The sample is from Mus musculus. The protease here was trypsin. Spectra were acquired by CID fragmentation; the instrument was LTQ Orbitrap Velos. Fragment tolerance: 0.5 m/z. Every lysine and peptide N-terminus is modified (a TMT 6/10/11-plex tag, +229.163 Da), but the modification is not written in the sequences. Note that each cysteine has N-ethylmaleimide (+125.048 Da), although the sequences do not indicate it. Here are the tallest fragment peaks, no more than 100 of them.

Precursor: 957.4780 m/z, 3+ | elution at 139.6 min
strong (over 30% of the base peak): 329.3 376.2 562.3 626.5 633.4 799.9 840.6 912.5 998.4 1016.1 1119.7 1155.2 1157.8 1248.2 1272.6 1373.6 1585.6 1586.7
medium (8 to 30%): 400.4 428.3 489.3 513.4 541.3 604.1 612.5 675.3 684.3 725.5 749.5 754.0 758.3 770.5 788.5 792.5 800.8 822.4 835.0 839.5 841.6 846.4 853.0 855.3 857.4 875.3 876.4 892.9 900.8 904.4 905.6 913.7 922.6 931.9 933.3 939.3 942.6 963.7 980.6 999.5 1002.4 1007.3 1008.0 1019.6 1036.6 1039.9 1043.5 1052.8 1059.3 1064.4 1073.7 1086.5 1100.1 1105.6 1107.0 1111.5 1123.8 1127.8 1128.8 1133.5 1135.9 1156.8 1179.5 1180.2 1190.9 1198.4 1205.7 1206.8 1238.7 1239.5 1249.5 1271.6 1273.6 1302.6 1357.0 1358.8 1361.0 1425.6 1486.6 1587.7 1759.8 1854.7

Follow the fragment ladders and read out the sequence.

The 3+ precursor at m/z 957.4780 corresponds to a neutral mass of 2869.412 Da.

y series read C-terminus first; origin at water plus a proton (19.018):
y1 376.2: +357.2 = K(+229.16)
y? 562.3: +186.1 = maybe W, or A + D, or E + G, or S + V; order not shown
y? 633.4: +71.1 = A
y? 770.5: +137.1 = H
y? 998.4: +227.9 = C(+125.05)
y? 1111.5: +113.1 = L/I
Difference between MH+ and the last y ion: 1758.9 = residues not identified by this step

b series, N-terminal end first, starting from the mass of a proton (1.007):
b1 329.3: +328.3 = V with the terminal +229.16
b2 400.4: +71.1 = A
b3 513.4: +113.0 = L/I
b4 626.5: +113.1 = L/I
b5 725.5: +99.0 = V
b6 840.6: +115.1 = D
b8 1086.5: +245.9 = maybe D + M, or F + V, or M(+15.99) + V; order not shown
b9 1157.8: +71.3 = A
b10 1272.6: +114.8 = D
b11 1373.6: +101.0 = T
b? 1759.8: +386.2 = residues not identified by this step

Result: VALLVD(245.9 Da)ADT(386.2 Da)LCHA(186.1 Da)K, incomplete where a mass is shown. Each L may be isoleucine.

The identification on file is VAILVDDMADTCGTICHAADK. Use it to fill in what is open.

245.9 = DM (calculated 246.067)
386.2 = C(+125.05)GT (calculated 386.126)
186.1 = AD (calculated 186.064)
Whole peptide: calculated 2869.407 Da, measured 2869.412.

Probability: 99%
Peak identities: 376.2 [y1] | 562.3 [y3] | 633.4 [y4] | 770.5 [y5] | 998.4 [y6] | 1111.5 [y7] | 749.5 [y10^2] | 799.9 [y11^2] | 857.4 [y12^2] | 892.9 [y13^2] | 1016.1 [y15^2] | 1073.7 [y16^2] | 1179.5 [y18^2] | 1271.6 [y20^2] | 329.3 [b1] | 400.4 [b2] | 513.4 [b3] | 626.5 [b4] | 725.5 [b5] | 840.6 [b6] | 1086.5 [b8] | 1157.8 [b9] | 1272.6 [b10] | 1373.6 [b11] | 1759.8 [b14] | 1119.7 [b17^2] | 1155.2 [b18^2] | 1190.9 [b19^2] | 1248.2 [b20^2] | 792.5 [b12-H2O^2] | 841.6 [b6 iso1] | 999.5 [y6 iso1] | 1273.6 [b10 iso1]